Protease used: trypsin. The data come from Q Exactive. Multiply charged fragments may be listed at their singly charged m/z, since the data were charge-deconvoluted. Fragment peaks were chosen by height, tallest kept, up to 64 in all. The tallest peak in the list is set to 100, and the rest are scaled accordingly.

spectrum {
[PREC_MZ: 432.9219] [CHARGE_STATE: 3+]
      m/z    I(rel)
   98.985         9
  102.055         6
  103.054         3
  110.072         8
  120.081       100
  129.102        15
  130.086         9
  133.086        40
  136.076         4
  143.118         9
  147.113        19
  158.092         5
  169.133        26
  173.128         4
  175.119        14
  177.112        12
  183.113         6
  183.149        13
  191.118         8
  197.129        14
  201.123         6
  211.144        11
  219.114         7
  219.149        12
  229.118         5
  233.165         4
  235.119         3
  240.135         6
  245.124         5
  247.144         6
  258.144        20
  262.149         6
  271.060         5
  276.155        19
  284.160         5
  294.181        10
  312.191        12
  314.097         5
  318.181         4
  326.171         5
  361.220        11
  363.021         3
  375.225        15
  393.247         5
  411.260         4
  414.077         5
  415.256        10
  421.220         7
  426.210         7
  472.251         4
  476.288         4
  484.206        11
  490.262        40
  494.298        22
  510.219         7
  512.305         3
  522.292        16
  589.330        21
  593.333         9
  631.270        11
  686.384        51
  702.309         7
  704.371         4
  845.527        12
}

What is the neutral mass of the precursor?
Applying (m/z − 1.00728) × 3 yields 1295.744 Da.

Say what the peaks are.
686.38 y6
490.26 y4
494.30 b5-H2O
589.33 y5
175.12 y1
183.15 a2
312.19 b3
211.14 b2
361.22 y3
415.26 internal ITVT
294.18 b3-H2O
262.15 y2
102.06 immonium E
158.09 y1-NH3
326.17 internal PVE
245.12 y2-NH3
393.25 b4-H2O
411.26 b4
472.25 y4-H2O
512.31 b5

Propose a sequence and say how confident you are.
* PITVTVPVEVSR - 0.99